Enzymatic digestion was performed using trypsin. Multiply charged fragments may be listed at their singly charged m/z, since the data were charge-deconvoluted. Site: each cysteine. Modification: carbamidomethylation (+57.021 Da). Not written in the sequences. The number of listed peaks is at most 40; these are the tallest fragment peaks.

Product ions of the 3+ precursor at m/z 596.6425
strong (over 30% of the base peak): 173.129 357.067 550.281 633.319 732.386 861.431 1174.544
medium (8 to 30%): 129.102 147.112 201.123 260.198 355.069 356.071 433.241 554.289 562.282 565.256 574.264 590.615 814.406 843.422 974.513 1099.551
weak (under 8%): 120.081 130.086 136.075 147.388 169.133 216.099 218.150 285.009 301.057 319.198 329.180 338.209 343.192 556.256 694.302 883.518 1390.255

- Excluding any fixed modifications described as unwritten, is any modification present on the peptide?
  No modifications to list.

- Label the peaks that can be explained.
  147.112 is y1 +K | 218.150 is y2 +A | 319.198 is y3 +T | 433.241 is y4 +N | 562.282 is y5 +E | 633.319 is y6 +A | 732.386 is y7 +V | 861.431 is y8 +E | 974.513 is y9 +L | 201.123 is b2 +SL | 329.180 is b3 +Q | 814.406 is b8 | 129.102 is y1-H2O | 130.086 is y1-NH3 | 843.422 is y8-H2O | 554.289 is b6-H2O | 173.129 is a2 | 216.099 is internal NT

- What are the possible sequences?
  SLQTAANQLEVAENTAK
Certainty: confident, 99%
Alternatives: none

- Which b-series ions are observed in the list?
  b2, b3 and b8.

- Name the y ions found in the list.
  y1, y2, y3, y4, y5, y6, y7, y8 and y9.

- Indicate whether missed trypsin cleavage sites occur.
  Zero missed sites.